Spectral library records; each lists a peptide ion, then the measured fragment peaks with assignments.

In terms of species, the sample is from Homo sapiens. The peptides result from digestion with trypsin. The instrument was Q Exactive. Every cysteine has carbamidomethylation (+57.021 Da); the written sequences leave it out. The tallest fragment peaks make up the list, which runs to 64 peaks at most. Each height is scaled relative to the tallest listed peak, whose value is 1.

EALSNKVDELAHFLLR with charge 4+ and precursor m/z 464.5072
102.055 Th, 0.14 = a1; 110.072 Th, 0.53 = H immonium; 115.051 Th, 0.05; 120.081 Th, 0.22 = F immonium; 129.102 Th, 0.49
155.081 Th, 0.41; 157.061 Th, 0.06; 157.133 Th, 0.10; 167.056 Th, 0.07; 173.092 Th, 0.20 = a2
173.129 Th, 0.08 = internal-LS-CO; 175.119 Th, 0.22 = y1; 177.102 Th, 0.21; 183.077 Th, 0.16 = b2-H2O; 201.087 Th, 0.06 = b2
201.123 Th, 0.05 = internal-LS; 202.082 Th, 0.08 = internal-SN; 205.098 Th, 0.06; 209.164 Th, 0.05; 215.102 Th, 0.06 = internal-VD
217.081 Th, 0.05 = internal-DE-CO; 226.118 Th, 0.19; 243.148 Th, 0.07 = internal-NK; 245.077 Th, 0.17 = internal-DE; 268.165 Th, 0.06
288.203 Th, 0.13 = y2; 295.138 Th, 0.06; 296.161 Th, 0.08 = b3-H2O; 313.150 Th, 0.15; 343.017 Th, 0.07
343.210 Th, 0.41 = y5^2+; 344.145 Th, 0.07 = internal-VDE; 358.160 Th, 0.09 = internal-DEL; 359.028 Th, 0.17; 360.029 Th, 0.21
361.026 Th, 1.00; 378.728 Th, 0.12 = y6^2+; 401.289 Th, 0.22 = y3; 429.247 Th, 0.05 = internal-SNKV; 431.087 Th, 0.90
435.271 Th, 0.13 = y7^2+; 447.118 Th, 0.18; 447.594 Th, 0.08 = y11^3+; 450.923 Th, 0.06; 468.251 Th, 0.05
480.268 Th, 0.05; 485.609 Th, 0.10 = y12^3+; 489.267 Th, 0.05; 490.786 Th, 0.12 = y8-H2O^2+; 499.793 Th, 0.13 = y8^2+
502.941 Th, 0.05; 503.272 Th, 0.06; 508.944 Th, 0.19; 514.619 Th, 0.34 = y13^3+; 548.356 Th, 0.62 = y4
552.315 Th, 0.07 = y14^3+; 557.306 Th, 0.34 = y9^2+; 606.839 Th, 0.37 = y10^2+; 670.886 Th, 0.17 = y11^2+; 685.414 Th, 0.42 = y5
724.439 Th, 0.13; 756.450 Th, 0.29 = y6; 869.536 Th, 0.10 = y7; 1113.607 Th, 0.09 = y9
Estimated confidence: high, 99%

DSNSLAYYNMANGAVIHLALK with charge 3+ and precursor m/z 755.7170
101.072 Th, 0.07; 102.055 Th, 0.07; 104.053 Th, 0.28 = M immonium; 110.072 Th, 0.28 = H immonium; 120.081 Th, 0.47
129.102 Th, 0.35 = y1-H2O; 130.086 Th, 0.13 = y1-NH3; 136.076 Th, 1.00 = Y immonium; 139.050 Th, 0.07; 147.113 Th, 0.46 = y1
157.061 Th, 0.12; 169.133 Th, 0.10; 174.087 Th, 0.09 = internal-SN-CO; 175.072 Th, 0.26 = a2; 175.119 Th, 0.23
184.072 Th, 0.12 = internal-SN-H2O; 187.108 Th, 0.07; 187.144 Th, 0.23; 200.139 Th, 0.14; 201.124 Th, 0.25 = internal-SL
202.082 Th, 0.23 = internal-SN; 203.065 Th, 0.18 = b2; 207.113 Th, 0.13 = internal-AY-CO; 211.144 Th, 0.07; 214.119 Th, 0.14
226.119 Th, 0.08; 228.133 Th, 0.09 = internal-GAV; 235.108 Th, 0.21 = internal-AY; 251.150 Th, 0.08 = internal-IH; 260.197 Th, 0.29 = y2
272.162 Th, 0.07 = internal-SLA; 278.114 Th, 0.39 = internal-YN; 289.114 Th, 0.07 = a3; 299.100 Th, 0.09 = b3-H2O; 299.139 Th, 0.28 = internal-YY-CO
327.134 Th, 0.12 = internal-YY; 331.233 Th, 0.28 = y3; 359.120 Th, 0.09; 367.163 Th, 0.08; 368.120 Th, 0.13
381.970 Th, 0.08; 386.131 Th, 0.61 = b4-H2O; 394.982 Th, 0.07; 404.141 Th, 0.31 = b4; 441.175 Th, 0.12 = internal-YYN
444.318 Th, 0.12 = y4; 454.192 Th, 0.11; 471.219 Th, 0.08; 472.286 Th, 0.08; 499.215 Th, 0.08 = b5-H2O
581.372 Th, 0.35 = y5; 694.461 Th, 0.39 = y6; 705.412 Th, 0.08; 757.914 Th, 0.10 = y14^2+; 758.410 Th, 0.24
793.524 Th, 0.31 = y7; 839.932 Th, 0.08; 864.560 Th, 0.10 = y8; 921.583 Th, 0.23 = y9; 1035.625 Th, 0.38 = y10
1106.650 Th, 0.35 = y11; 1351.713 Th, 0.12
Estimated confidence: high, 99%